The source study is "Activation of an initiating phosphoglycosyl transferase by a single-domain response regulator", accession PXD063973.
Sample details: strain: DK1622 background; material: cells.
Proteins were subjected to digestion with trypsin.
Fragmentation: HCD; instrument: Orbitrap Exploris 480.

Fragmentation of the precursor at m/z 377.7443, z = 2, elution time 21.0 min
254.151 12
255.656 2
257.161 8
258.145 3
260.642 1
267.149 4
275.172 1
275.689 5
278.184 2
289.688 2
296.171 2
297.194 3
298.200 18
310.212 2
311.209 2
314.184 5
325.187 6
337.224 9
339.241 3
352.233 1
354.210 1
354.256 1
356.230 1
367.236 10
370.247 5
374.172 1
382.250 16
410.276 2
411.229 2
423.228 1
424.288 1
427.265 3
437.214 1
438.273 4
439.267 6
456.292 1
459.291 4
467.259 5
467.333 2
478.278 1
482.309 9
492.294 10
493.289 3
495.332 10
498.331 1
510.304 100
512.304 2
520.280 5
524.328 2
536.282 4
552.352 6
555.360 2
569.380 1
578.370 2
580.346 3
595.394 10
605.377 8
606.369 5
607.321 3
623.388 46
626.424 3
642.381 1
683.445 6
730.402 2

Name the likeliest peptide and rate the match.
AGKGPVLL (99%)

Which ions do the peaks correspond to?
internal-GPV 254.151
b6(2+) 255.656
b3 257.161
b4-18 296.171
internal-PVL 310.212
b4 314.184
internal-GPVL 367.236
a6 482.309
b6-18 492.294
y5 498.331
b6 510.304
a7 595.394
b7-18 605.377
b7 623.388
y6 626.424
y7 683.445

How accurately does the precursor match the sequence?
From the calculated m/z, 377.7447, an error of -1.1 ppm follows.

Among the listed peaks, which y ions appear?
y5, y6 and y7.